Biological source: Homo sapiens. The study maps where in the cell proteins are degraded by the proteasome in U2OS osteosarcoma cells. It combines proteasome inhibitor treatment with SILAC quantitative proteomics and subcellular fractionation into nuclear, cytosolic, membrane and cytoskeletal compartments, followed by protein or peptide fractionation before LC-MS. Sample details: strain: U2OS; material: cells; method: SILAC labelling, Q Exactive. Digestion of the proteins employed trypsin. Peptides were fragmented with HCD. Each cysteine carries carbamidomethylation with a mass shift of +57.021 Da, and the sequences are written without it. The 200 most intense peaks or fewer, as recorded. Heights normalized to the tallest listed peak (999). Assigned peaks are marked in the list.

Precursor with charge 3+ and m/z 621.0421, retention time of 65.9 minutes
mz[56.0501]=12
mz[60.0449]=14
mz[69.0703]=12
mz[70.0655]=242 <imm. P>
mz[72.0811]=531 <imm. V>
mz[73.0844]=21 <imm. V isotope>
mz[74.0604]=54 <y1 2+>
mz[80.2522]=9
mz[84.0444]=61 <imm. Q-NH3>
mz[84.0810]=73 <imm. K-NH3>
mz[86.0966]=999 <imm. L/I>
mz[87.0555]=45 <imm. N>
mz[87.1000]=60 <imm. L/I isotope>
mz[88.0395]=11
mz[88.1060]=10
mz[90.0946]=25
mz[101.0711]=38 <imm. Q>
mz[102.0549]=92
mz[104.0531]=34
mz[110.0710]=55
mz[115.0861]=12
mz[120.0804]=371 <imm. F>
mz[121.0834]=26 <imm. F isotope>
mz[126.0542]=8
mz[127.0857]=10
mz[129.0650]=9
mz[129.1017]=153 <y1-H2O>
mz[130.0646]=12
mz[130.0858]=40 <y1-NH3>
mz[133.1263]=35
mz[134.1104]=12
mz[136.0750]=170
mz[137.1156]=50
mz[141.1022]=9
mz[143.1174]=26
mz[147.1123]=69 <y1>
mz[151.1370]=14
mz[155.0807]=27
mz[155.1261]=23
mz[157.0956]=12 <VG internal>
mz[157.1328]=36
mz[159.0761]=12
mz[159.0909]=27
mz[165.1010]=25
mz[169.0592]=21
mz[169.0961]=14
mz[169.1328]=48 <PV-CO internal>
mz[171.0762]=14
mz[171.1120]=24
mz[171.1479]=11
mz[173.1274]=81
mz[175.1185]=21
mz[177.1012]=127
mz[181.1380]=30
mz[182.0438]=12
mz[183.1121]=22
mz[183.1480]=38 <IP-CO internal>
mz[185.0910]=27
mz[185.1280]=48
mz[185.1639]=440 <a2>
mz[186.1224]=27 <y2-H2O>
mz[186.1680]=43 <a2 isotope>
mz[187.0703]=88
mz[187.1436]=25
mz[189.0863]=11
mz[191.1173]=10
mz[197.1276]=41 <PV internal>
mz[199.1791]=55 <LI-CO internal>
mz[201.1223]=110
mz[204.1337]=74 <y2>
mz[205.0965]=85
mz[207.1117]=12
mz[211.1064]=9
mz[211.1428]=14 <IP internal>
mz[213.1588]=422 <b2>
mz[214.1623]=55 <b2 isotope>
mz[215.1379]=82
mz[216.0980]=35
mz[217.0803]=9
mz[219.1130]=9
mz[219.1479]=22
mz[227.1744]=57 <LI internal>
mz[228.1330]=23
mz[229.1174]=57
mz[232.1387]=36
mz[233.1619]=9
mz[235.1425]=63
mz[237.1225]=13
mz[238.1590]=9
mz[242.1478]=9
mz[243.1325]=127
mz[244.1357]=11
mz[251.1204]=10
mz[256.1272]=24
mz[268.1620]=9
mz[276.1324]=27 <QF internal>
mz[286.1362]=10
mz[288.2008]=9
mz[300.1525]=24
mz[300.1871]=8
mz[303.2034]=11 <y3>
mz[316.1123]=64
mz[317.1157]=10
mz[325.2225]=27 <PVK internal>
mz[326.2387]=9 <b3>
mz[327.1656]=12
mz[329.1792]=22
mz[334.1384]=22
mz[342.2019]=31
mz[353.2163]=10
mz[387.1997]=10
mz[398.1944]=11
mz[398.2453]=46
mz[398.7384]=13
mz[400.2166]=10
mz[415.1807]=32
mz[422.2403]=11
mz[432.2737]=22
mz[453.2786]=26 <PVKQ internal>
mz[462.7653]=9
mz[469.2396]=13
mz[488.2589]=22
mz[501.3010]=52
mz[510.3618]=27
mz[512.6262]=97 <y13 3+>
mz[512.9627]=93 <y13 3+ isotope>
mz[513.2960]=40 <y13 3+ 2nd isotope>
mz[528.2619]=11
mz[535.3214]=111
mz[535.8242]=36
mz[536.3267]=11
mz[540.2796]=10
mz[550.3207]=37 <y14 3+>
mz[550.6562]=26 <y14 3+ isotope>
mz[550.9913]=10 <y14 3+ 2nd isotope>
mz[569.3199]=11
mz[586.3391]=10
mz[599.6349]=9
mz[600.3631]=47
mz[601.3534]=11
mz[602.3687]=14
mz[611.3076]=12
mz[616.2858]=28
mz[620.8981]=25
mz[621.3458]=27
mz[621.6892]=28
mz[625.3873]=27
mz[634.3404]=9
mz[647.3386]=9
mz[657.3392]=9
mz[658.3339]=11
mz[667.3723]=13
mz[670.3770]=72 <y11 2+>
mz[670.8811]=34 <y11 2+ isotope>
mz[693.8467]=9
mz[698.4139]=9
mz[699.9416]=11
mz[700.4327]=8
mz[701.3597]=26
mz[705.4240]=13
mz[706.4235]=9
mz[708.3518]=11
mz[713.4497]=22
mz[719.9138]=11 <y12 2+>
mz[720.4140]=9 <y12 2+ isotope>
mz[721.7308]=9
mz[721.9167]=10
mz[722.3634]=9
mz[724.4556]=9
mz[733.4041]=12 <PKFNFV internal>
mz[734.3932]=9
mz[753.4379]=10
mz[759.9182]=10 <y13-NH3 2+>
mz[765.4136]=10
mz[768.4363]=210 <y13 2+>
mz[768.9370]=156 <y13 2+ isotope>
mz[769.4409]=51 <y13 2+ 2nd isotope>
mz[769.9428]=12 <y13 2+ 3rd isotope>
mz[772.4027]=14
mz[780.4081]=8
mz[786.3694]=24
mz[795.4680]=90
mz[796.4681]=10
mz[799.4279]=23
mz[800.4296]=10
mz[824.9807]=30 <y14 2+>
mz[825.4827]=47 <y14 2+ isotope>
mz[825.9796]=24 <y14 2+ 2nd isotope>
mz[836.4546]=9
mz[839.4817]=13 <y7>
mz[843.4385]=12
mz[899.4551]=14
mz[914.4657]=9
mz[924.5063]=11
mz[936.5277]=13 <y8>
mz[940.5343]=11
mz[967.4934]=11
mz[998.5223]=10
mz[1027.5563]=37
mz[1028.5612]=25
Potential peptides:
- VLIPVKQFPKFNFVGK, strong, 90%
Modified residues: none
Calculated monoisotopic mass: 1860.1026 Da
Error: +1.0 ppm
Intensity explained: 59%
Protein's organism: Homo sapiens
Residues the ladder does not order: V1-L2, K6-F8, K10-F13